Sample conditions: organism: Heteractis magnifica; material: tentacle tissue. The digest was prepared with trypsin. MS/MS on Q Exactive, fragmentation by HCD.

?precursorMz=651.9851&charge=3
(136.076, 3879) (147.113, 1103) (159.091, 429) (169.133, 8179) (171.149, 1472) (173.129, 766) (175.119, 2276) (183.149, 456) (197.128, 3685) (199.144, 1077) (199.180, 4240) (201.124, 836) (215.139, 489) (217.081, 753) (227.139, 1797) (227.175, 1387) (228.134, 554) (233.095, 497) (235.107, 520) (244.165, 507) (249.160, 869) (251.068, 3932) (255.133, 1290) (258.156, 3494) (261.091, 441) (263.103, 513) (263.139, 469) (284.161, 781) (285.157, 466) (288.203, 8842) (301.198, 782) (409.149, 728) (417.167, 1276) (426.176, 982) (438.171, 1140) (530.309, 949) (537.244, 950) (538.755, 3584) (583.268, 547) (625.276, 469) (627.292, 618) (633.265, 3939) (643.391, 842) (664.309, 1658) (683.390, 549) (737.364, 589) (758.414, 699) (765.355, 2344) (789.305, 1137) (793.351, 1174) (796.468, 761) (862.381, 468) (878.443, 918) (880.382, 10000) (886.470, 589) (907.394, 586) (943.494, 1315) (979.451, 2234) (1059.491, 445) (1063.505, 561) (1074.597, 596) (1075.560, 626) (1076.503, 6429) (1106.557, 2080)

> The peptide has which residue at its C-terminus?
The residue is arginine (R).

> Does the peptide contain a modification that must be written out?
Yes. Mods: trioxidation on C3 and carbamidomethylation on C12.

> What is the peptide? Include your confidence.
RTC(triox)KDLIPVSEC(cam)TDIR
Est. probability: 90%

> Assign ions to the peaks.
int(PV-CO) = 169.133, y1+ = 175.119, int(PV) = 197.128, int(LI-CO) = 199.180, int(SE) = 217.081, int(LI) = 227.175, b2+ = 258.156, int(PVS) = 284.161, y2+ = 288.203, b3+ = 409.149, b4+ = 537.244, y9++ = 538.755, y5+ = 664.309, a6+ = 737.364, b6+ = 765.355, y6+ = 793.351, b7+ = 878.443, y7+ = 880.382, y8+ = 979.451, y9+ = 1076.503

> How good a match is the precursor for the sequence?
m/z calculated: 651.9838. Resulting error: +2.0 ppm.

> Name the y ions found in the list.
y1, y2, y5, y6, y7, y8 and y9.